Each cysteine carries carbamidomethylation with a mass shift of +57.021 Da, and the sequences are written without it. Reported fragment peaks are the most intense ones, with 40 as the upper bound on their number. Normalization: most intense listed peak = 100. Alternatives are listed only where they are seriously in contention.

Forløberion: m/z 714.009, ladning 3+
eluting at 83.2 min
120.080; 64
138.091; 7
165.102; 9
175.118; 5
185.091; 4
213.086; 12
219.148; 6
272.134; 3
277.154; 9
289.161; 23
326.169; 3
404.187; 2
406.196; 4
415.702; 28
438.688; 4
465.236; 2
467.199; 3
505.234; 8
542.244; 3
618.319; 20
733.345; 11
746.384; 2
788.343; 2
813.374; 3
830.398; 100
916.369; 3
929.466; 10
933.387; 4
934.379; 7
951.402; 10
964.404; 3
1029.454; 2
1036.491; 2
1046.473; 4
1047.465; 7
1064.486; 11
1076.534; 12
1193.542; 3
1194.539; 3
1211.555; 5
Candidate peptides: not identified
Precursor neutral mass: 2139.005 Da

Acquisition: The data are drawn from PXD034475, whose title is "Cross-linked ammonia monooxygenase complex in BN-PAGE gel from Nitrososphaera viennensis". The sample was sourced from Nitrososphaera viennensis EN76. Membranes from ultracentrifugation, DDM extraction, BN-PAGE; AMO band cut and cross-linked in-gel with DSSO, trypsin digestion; nano-LC (UltiMate 3000 RSLC) on Q Exactive HF-X, with or without FAIMS at CV -40/-55/-70 V. Sample conditions: strain: EN76; material: membrane protein complex (ammonia monooxygenase band); treatment: DSSO cross-linking; medium: freshwater medium with ammonium chloride and pyruvate, continuous culture; extract: DDM membrane extract, BN-PAGE band 7. Digestion: trypsin. The method of fragmentation was HCD.